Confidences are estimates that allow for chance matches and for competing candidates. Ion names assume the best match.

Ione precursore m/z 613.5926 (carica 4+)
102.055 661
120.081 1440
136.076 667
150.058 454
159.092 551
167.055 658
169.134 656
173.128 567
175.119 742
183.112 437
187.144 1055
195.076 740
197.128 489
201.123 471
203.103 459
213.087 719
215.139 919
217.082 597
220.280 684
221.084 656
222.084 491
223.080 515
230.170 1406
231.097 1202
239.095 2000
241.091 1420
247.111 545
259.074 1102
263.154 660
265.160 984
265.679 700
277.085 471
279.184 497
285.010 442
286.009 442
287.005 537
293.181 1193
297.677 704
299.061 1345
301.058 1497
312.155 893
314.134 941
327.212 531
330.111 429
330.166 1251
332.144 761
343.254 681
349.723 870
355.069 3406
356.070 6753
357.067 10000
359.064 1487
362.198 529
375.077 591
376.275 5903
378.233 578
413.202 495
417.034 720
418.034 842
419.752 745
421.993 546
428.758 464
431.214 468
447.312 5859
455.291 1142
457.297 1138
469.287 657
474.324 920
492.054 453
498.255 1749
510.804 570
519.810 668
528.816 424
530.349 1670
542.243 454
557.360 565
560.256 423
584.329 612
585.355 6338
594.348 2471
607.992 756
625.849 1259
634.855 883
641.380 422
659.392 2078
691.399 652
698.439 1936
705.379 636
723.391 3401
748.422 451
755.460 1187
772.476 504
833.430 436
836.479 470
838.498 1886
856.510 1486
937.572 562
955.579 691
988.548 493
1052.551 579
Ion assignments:
* 376.275 = y_1
* 447.312 = y_2
* 594.348 = y_3
* 297.677 = y_3++
* 723.391 = y_4
* 362.198 = y_4++
* 836.479 = y_5
* 1052.551 = y_7
* 343.254 = b_1
* 457.297 = b_2
* 585.355 = b_3
* 698.439 = b_4
* 755.460 = b_5
* 856.510 = b_6
* 955.579 = b_7
* 530.349 = y_3-CH4SO
* 265.679 = y_3-CH4SO++
* 659.392 = y_4-CH4SO
* 705.379 = y_4-H2O
* 772.476 = y_5-CH4SO
* 988.548 = y_7-CH4SO
* 838.498 = b_6-H2O
* 937.572 = b_7-H2O
* 557.360 = a_3
* 312.155 = internal VTE-H2O
* 314.134 = internal TET-H2O
* 330.166 = internal VTE
* 332.144 = internal TET
* 431.214 = internal TVTE
* 102.055 = Imm-E
* 230.170 = tag ion
Plausible peptides: {"[TMT6plex]-LNQIGTVTETLDTIEM[Oxidation]AK[TMT6plex]": "99%"}
Modifications: a TMT 6/10/11-plex tag on the N-terminus, oxidation on M16 and a TMT 6/10/11-plex tag on K18 | Elemental formula: C100[13C]8H185N23[15N]2O36S | Error: +2.8 ppm | Matched intensity: 41% | Protein's organism: Oceanidesulfovibrio marinus | Precursor neutral mass: 2450.341 Da

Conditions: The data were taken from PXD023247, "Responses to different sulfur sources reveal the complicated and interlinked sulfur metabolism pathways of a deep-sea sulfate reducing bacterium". Taxonomy: Oceanidesulfovibrio marinus. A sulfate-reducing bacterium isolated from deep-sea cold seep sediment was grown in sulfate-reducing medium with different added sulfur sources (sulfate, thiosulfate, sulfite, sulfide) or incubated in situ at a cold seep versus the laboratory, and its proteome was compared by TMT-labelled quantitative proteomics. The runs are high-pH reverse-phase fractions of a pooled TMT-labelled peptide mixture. Recorded for this sample: run type: fraction series; strain: CS1; material: cells. The peptides come from proteins digested with trypsin. Spectra were recorded on Q Exactive Plus using HCD fragmentation.